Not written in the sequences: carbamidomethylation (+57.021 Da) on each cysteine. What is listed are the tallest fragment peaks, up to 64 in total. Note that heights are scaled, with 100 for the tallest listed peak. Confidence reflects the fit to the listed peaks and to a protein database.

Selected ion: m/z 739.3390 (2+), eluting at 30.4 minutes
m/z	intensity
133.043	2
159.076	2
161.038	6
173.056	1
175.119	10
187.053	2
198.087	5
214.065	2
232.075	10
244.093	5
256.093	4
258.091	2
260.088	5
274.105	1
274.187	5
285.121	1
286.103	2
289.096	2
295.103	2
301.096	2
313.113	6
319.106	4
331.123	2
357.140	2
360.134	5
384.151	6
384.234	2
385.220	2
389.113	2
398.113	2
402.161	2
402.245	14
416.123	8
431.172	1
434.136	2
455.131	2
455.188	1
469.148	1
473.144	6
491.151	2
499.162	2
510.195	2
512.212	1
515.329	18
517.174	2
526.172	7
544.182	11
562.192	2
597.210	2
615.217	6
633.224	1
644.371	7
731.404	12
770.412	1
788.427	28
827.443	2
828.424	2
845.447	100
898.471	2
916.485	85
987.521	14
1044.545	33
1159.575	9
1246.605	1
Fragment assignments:
y1 +R 175.12
y2 +V 274.19
y3 +Q 402.25
y4 +I 515.33
y5 +E 644.37
y6 +S 731.40
y7 +G 788.43
y8 +G 845.45
y9 +A 916.49
y10 +A 987.52
y11 +G 1044.55
y12 +D 1159.58
y13 +S 1246.61
b2 +CA 232.08
b3 +S 319.11
b4 +D 434.14
b5 +G 491.15
b6 +A 562.19
b7 +A 633.22
y3-H2O 384.23
y3-NH3 385.22
y7-H2O 770.41
y8-H2O 827.44
y8-NH3 828.42
y9-H2O 898.47
b2-H2O 214.07
b3-H2O 301.10
b4-H2O 416.12
b5-H2O 473.14
b6-H2O 544.18
b7-H2O 615.22
a1 133.04
internal AS 159.08
internal DG 173.06
internal DGA 244.09
internal ASD-H2O 256.09
internal SDG 260.09
internal ASD 274.11
internal ASDG 331.12
Top hit: CASDGAAGGSEIQVR
Chance of being right: 0.99
Chemical formula: C57H96N20O24S | Calculated mass: 1476.6627 Da | Mass error: +0.5 ppm | Explained intensity: 86% | Measured neutral mass: 1476.663 Da | Residues the ladder does not order: C1-A2

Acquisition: The sample is from Homo sapiens. The technique used to fragment the peptides was HCD.